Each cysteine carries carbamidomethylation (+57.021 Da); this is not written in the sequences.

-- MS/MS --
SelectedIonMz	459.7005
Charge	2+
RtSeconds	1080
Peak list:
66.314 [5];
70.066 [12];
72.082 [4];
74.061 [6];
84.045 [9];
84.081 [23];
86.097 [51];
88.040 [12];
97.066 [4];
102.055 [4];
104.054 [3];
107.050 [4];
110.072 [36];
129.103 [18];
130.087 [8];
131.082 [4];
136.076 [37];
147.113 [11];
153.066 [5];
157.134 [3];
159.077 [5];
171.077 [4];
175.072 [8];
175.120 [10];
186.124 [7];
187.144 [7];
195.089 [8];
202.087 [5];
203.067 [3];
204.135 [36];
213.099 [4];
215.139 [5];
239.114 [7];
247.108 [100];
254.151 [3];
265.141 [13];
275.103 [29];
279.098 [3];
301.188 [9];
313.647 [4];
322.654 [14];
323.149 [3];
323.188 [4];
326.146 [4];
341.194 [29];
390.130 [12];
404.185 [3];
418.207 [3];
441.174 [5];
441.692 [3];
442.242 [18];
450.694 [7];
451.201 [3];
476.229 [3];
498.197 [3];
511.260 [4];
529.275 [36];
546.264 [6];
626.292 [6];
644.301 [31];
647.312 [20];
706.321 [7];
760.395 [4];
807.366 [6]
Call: (-17.03)-QYQEDPR (prob. 75%)
Measured neutral mass: 917.386 Da
What each peak is:
175.120 → y1
644.301 → y5
322.654 → y5(2+)
807.366 → y6
404.185 → y6(2+)
275.103 → b2
626.292 → y5-18
313.647 → y5-18(2+)
84.045 → a1
247.108 → a2
450.694 → precursor-18(2+)
70.066 → Imm-P
88.040 → Imm-D
102.055 → Imm-E
136.076 → Imm-Y

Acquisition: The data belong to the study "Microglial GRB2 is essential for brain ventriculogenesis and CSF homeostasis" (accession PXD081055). Sampled organism(s): Mus musculus. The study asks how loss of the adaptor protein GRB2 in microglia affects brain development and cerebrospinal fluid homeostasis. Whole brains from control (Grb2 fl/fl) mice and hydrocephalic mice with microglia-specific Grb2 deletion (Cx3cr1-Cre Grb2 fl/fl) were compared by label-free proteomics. Sample conditions: material: whole brain; genotype: wild type (Grb2 fl/fl control). Proteins were digested with trypsin. Instrument and fragmentation method: Q Exactive Plus, HCD.